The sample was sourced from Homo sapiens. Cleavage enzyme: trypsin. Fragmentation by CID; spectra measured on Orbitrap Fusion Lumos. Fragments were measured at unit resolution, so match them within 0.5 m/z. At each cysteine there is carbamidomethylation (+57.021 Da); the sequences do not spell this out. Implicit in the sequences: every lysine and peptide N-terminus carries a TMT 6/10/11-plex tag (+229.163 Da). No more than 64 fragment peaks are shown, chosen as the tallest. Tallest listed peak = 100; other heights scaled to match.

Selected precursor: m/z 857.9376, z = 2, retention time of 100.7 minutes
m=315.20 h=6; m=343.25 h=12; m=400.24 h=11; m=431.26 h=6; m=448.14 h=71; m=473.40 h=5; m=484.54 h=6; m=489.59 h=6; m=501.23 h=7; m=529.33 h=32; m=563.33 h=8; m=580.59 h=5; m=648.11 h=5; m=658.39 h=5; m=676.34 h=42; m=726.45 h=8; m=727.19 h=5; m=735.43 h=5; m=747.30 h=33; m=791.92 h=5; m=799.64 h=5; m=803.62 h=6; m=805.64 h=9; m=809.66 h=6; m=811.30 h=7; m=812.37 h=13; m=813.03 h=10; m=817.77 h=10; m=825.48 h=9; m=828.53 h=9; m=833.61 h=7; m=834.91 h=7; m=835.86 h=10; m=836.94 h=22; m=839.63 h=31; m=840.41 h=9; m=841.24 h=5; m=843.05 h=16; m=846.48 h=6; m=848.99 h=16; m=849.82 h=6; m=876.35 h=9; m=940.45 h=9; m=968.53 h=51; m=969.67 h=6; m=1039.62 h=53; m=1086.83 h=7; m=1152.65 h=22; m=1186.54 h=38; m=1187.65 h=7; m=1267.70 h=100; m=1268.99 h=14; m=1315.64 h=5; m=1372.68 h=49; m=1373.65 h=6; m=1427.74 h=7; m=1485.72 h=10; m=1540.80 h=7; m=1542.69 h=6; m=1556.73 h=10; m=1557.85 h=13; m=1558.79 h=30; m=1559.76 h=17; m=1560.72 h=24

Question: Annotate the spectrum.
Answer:
y3 +CLR 448.14
y4 +D 563.33
y5 +L 676.34
y6 +A 747.30
y7 +E 876.35
y9 +FY 1186.54
y10 +E 1315.64
y11 +G 1372.68
b1 +L 343.25
b2 +G 400.24
b3 +E 529.33
b5 +FY 839.63
b6 +E 968.53
b8 +AL 1152.65
b9 +D 1267.70
b10 +C 1427.74
b11 +L 1540.80
y3-NH3 431.26
a1 315.20
a3 501.23
y8 or b7 1039.62
precursor-H2O^2+ 848.99
b6 isotope 969.67
y9 isotope 1187.65
y11 isotope 1373.65

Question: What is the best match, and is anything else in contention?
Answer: {"LGEFYEALDCLR": "very strong, 99%"}

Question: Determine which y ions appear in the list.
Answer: y3, y4, y5, y6, y7, y9, y10 and y11.

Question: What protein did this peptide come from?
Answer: Alpha-1-acid glycoprotein 1 (ORM1, P02763), residues 156 to 167.